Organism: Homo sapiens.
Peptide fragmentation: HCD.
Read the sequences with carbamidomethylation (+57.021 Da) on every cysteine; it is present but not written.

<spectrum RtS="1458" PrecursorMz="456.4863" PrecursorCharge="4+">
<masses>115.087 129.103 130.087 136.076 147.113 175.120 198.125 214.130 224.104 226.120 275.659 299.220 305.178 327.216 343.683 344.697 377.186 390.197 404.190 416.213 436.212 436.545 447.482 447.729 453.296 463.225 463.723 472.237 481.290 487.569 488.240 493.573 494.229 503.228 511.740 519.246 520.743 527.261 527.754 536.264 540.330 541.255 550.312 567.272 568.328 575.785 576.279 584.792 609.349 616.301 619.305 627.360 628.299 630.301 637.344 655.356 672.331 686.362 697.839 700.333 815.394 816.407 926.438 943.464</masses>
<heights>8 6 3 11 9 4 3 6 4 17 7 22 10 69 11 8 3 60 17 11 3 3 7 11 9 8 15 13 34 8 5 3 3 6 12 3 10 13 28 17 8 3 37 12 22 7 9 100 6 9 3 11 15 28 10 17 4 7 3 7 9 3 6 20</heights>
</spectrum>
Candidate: RGLPGSSPQQENRPGDK
Posterior probability: 99%
PTMs: none
Molecular formula: C74H123N27O27
Theoretical neutral mass: 1821.9082 Da
Matched intensity: 76%
Bond coverage: 12 of 16
Protein match: Prickle-like protein 4 (PRICKLE4, Q2TBC4)
Position in protein: 260-276
Species: Homo sapiens
Observed mass: 1821.916 Da
Peak identities: y(10)++ (584.792); b(3) (327.216); y(10)+++ (390.197); b(6)-H2O (550.312); b(5) (481.290); y(9)-NH3++ (527.754); a(3) (299.220); b(6) (568.328); y(8) (943.464); PQ internal (226.120); b(7) (655.356); y(9)++ (536.264); y(8)-NH3++ (463.723); y(11)++ (628.299); y(9)-H2O++ (527.261); y(8)++ (472.237); y(6)++ (343.683); y(4) (416.213); a(7) (627.360); b(7)-H2O (637.344); y(10)-NH3++ (576.279); y(7) (815.394); a(5) (453.296); y(1) (147.113); a(6) (540.330); y(8)-H2O++ (463.225); b(6)-H2O++ (275.659); y(6) (686.362); y(13)++ (700.333); y(10)-H2O++ (575.785); y(1)-H2O (129.103); y(8)-NH3 (926.438); b(2) (214.130); y(11)-H2O++ (619.305); y(1)-NH3 (130.087); PQ-CO internal (198.125)